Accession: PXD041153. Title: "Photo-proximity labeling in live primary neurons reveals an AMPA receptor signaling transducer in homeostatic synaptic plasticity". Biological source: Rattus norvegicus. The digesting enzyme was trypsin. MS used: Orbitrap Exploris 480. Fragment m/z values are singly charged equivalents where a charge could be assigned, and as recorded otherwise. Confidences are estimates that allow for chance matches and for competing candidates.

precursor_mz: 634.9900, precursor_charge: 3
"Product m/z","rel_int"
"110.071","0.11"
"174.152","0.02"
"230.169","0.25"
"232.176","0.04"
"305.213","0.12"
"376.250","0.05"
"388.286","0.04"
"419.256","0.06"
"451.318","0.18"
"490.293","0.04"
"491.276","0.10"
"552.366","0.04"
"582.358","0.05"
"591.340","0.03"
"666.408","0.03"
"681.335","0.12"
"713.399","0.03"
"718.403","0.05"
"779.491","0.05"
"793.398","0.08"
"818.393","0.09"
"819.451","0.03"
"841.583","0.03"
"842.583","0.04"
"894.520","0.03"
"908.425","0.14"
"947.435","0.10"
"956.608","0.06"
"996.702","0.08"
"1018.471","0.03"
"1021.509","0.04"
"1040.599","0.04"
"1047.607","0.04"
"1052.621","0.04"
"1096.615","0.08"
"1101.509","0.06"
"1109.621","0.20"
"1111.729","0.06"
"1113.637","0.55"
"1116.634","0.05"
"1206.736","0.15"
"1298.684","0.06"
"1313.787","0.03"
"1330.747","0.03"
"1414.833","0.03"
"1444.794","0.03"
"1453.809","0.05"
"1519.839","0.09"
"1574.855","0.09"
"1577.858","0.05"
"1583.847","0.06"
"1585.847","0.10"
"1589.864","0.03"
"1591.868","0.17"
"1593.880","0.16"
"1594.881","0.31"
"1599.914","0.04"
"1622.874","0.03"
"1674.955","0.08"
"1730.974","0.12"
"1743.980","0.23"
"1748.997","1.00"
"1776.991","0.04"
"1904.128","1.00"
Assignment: (+304.21)-SSSDHEATAMMK(+304.21)
Probability: 0.90
Modified residues: a TMTpro tag on the N-terminus and a TMTpro tag on K12 | Calculated monoisotopic mass: 1901.9472 Da | Error: +0.5 ppm | Explained intensity: 12% | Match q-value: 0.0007
Peak labels: 451.318 (y1), 305.213 (intact tag), 681.335 (b4), 110.071 (immonium H), 947.435 (b6), 818.393 (b5), 1101.509 (b8-H2O), 582.358 (y2), 713.399 (y3), 1018.471 (b7)